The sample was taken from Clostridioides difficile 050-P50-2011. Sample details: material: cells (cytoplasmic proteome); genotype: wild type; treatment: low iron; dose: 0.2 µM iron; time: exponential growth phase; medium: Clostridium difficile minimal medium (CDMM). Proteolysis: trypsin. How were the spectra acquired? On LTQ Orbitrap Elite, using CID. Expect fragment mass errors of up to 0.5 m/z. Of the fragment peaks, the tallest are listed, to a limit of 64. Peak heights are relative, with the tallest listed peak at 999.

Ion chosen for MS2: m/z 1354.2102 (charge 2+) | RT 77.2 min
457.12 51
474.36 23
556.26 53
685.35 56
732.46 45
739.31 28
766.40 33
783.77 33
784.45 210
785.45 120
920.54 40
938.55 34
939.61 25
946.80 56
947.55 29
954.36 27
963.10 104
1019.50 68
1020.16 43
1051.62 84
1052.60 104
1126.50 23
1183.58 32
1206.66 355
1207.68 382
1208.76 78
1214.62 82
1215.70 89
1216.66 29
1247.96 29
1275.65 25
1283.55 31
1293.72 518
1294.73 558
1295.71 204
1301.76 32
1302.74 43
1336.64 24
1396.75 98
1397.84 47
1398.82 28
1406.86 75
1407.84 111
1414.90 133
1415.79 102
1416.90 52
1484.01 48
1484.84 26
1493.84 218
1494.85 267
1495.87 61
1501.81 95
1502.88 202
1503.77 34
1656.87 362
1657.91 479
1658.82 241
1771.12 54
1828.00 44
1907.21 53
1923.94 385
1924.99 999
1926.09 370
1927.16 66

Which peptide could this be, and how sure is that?
1) DVEIVDLPGIYSLSPYTLEEVVTR (confidence 99%)

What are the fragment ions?
b4	457.12
y4	474.36
b5	556.26
y6	732.46
b7-H2O	766.40
b7	784.45
b7 iso1	785.45
b9-H2O	920.54
b9	938.55
b9 iso1	939.61
b10	1051.62
y10	1206.66
b11	1214.62
y11-H2O	1275.65
b12-H2O	1283.55
y11	1293.72
b12	1301.76
b13-H2O	1396.75
b13-H2O iso1	1397.84
y12	1406.86
b13	1414.90
b13 iso1	1415.79
y13	1493.84
b14	1501.81
y14	1656.87
y17	1923.94

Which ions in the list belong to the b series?
b4, b5, b7, b9, b10, b11, b12, b13 and b14.